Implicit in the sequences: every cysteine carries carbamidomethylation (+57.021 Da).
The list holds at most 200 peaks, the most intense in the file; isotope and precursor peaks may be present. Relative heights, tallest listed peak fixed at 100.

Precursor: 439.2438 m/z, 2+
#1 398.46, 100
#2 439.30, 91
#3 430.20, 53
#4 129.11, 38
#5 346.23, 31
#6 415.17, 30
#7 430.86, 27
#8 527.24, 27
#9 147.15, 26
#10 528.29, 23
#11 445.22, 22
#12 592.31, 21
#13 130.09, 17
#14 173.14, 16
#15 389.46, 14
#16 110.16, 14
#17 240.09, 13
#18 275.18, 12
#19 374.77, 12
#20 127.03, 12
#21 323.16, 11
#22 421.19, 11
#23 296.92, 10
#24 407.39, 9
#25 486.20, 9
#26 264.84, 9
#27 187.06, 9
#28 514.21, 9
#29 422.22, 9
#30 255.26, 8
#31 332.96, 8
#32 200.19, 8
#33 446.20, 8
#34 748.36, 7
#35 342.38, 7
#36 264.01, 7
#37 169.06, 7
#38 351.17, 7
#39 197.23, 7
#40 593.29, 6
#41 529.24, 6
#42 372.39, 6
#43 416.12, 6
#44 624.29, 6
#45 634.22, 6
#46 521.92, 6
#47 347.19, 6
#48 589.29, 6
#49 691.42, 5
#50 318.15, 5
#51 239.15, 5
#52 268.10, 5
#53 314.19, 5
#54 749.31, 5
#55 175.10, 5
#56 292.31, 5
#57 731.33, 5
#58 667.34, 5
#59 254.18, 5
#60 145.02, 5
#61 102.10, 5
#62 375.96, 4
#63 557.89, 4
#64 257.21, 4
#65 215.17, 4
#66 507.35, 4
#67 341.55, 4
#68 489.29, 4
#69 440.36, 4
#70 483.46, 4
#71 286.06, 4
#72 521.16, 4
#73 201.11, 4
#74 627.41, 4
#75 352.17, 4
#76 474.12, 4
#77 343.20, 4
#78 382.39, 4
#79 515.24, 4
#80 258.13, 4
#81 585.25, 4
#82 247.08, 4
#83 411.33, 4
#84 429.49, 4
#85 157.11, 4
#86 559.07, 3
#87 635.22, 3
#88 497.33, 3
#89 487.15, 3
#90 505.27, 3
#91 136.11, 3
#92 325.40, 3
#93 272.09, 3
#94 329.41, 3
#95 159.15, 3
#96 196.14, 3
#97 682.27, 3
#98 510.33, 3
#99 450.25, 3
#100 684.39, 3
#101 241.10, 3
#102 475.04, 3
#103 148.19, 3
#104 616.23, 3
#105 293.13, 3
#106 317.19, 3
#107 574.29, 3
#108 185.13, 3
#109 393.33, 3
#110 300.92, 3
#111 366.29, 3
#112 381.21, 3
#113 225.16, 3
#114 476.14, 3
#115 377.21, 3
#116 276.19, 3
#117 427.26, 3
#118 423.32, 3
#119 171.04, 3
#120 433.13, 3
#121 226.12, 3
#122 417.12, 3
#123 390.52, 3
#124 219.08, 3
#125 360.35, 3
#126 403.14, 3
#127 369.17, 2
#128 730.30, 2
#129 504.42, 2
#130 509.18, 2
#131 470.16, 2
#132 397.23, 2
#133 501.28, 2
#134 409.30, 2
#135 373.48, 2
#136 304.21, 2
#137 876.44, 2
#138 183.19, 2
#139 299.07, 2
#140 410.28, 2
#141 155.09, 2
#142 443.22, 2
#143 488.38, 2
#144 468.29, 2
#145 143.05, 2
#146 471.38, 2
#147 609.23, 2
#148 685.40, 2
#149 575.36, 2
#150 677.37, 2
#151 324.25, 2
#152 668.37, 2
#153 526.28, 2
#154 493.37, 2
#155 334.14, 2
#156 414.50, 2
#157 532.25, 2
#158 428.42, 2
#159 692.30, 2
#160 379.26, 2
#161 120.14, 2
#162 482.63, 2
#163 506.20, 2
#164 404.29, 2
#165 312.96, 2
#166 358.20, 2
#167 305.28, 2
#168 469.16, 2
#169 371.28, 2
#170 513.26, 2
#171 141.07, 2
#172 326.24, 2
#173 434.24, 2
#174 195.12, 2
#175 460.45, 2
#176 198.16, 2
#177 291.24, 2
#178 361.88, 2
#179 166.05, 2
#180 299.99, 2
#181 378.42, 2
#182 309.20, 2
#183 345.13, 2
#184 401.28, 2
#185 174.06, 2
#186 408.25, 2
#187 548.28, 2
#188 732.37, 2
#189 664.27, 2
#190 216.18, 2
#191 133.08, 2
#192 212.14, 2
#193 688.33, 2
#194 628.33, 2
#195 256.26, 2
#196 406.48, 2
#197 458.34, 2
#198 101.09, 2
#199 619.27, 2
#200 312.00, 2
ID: EGVM[Oxidation]VAKK (prob. 99%)
Formula: C37H68N10O12S
Mass error: -1.0 ppm
Precursor neutral mass: 876.473 Da
Order not fixed by the main ion series: none
Fragment ions: [(147.15, "y1"), (275.18, "y2"), (346.23, "y3"), (445.22, "y4"), (592.31, "y5"), (296.92, "y5++"), (691.42, "y6"), (374.77, "y7++"), (187.06, "b2"), (433.13, "b4"), (532.25, "b5"), (129.11, "y1-H2O"), (169.06, "b2-H2O"), (268.10, "b3-H2O"), (415.17, "b4-H2O"), (514.21, "b5-H2O"), (585.25, "b6-H2O"), (430.20, "parent-H2O++"), (416.12, "b4-H2O isotope"), (446.20, "y4 isotope"), (515.24, "b5-H2O isotope"), (593.29, "y5 isotope"), (692.30, "y6 isotope")]

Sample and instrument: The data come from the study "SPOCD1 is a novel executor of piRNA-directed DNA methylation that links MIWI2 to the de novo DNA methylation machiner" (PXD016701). The origin of the sample is Mus musculus. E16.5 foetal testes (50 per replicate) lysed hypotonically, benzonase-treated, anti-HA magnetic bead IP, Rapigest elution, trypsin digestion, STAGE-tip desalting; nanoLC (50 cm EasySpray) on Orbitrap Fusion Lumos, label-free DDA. Experimental condition: material: foetal testis; time: embryonic day 16.5; genotype: Spocd1 HA-tagged (Spocd1HA/+); treatment: benzonase; extract: anti-HA immunoprecipitation. Enzyme used for proteolysis: trypsin. MS instrument: Orbitrap Fusion Lumos | fragmentation: HCD. Expect fragment mass errors of up to 0.5 m/z.